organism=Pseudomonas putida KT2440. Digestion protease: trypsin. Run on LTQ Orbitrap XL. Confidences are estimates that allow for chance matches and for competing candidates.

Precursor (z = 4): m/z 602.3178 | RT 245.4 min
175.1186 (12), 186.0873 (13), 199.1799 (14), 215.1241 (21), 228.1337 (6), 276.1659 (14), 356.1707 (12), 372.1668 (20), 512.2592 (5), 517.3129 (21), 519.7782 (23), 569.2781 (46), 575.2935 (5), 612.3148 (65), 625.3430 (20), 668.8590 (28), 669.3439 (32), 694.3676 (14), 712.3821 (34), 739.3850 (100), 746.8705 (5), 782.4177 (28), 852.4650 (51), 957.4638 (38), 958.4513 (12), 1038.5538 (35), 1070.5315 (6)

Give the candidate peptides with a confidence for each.
AHFVGLSMGGLIGQWLGIHAGER (99%)

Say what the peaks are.
y1 175.1186 | y5 569.2781 | y7 739.3850 | y8 852.4650 | y9 1038.5538 | y9++ 519.7782 | y11++ 612.3148 | y12++ 668.8590 | y15++ 782.4177 | b3 356.1707 | b5 512.2592 | b6 625.3430 | b7 712.3821 | b10 957.4638 | b11 1070.5315 | y10-NH3++ 575.2935 | b7-H2O 694.3676 | GQ internal 186.0873 | GGL internal 228.1337 | GQW internal 372.1668

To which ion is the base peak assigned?
Identity of m/z 739.3850: y7 - the last 7 residues (GIHAGER), charge 1+.

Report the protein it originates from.
3-oxoadipate enol-lactonase 2 (pcaD, Q88N36), residues 89 to 111.

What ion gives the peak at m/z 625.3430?
m/z 625.3430 is due to b6, that is, the first 6 residues (AHFVGL), charge 1+.